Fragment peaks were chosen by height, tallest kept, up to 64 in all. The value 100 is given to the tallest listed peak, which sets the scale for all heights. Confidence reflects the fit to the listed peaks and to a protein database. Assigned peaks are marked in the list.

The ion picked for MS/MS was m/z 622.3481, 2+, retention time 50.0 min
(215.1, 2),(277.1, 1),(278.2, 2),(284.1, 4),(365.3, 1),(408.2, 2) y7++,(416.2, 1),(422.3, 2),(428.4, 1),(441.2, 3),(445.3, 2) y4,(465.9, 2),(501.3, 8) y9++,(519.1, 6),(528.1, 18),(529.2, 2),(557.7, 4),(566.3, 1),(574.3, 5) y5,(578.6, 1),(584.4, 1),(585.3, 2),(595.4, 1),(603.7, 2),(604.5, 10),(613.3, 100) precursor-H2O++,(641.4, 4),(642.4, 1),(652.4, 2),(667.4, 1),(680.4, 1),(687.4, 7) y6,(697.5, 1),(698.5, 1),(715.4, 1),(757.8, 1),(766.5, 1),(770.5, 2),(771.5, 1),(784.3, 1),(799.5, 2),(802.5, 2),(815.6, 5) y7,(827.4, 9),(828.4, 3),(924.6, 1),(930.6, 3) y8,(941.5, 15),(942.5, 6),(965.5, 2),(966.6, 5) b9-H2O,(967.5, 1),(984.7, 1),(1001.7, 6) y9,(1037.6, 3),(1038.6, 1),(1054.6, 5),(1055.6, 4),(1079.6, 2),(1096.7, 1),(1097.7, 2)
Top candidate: EIADKIEQGIK
Confidence: very high, 99%
Modifications: none
Precursor error: -0.3 ppm
Intensity explained: 50%
Bond coverage: 6 of 10
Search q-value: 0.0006
Protein: ATP-dependent 6-phosphofructokinase (pfkA, A6QHN3)
Location: 202-212
Precursor neutral mass: 1242.682 Da
Residues the ladder does not order: E1-I2, Q8-K11

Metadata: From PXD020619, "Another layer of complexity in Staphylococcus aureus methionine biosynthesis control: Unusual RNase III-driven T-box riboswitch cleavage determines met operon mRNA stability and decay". Sampled organism(s): Staphylococcus aureus subsp. aureus str. Newman. The sample: strain: Newman; material: cells; medium: chemically defined medium without methionine; treatment: methionine addition after methionine deprivation; dose: 10 mM methionine; time: 240 min after methionine addition; method: Orbitrap Elite, label-free. Enzyme: trypsin. Fragmented using CID. Fragment m/z values are accurate only to about 0.5.